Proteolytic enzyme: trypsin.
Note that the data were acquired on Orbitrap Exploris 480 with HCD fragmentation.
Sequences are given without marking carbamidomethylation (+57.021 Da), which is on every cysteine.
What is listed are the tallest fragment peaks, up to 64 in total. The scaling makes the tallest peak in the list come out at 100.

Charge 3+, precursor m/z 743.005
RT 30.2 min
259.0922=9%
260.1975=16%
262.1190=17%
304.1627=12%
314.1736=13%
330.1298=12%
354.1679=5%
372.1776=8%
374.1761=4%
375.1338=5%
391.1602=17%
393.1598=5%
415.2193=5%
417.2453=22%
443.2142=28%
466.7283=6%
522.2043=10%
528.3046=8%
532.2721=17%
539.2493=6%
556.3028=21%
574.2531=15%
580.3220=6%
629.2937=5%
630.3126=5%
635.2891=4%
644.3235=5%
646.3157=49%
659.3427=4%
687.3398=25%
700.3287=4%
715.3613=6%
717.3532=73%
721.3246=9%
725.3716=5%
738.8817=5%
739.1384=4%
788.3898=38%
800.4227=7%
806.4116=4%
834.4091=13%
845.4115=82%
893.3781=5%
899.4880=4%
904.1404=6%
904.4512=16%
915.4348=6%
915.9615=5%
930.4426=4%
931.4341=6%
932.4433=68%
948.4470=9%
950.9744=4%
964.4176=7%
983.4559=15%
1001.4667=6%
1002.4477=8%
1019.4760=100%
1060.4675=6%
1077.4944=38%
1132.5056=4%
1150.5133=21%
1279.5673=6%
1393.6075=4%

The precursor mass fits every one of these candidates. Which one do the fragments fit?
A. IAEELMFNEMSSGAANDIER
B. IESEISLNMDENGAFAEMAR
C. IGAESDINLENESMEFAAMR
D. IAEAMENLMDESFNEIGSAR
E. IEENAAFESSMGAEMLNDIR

Candidate A: IAEELMFNEMSSGAANDIER.

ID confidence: 99%
Assigned peaks:
mz,ion
304.1627,y2
417.2453,y3
532.2721,y4
646.3157,y5
717.3532,y6
788.3898,y7
845.4115,y8
932.4433,y9
466.7283,y9(2+)
1019.4760,y10
1150.5133,y11
1279.5673,y12
1393.6075,y13
314.1736,b3
443.2142,b4
556.3028,b5
687.3398,b6
834.4091,b7
948.4470,b8
1077.4944,b9
629.2937,y5-17
700.3287,y6-17
1001.4667,y10-18
1002.4477,y10-17
1132.5056,y11-18
930.4426,b8-18
931.4341,b8-17
1060.4675,b9-17
415.2193,a4
528.3046,a5
659.3427,a6
806.4116,a7
259.0922,internal-EE
262.1190,internal-FN
330.1298,internal-AEE
354.1679,internal-EEL-18
372.1776,internal-EEL
374.1761,internal-ELM
375.1338,internal-NEM
391.1602,internal-FNE
393.1598,internal-MFN
522.2043,internal-MFNE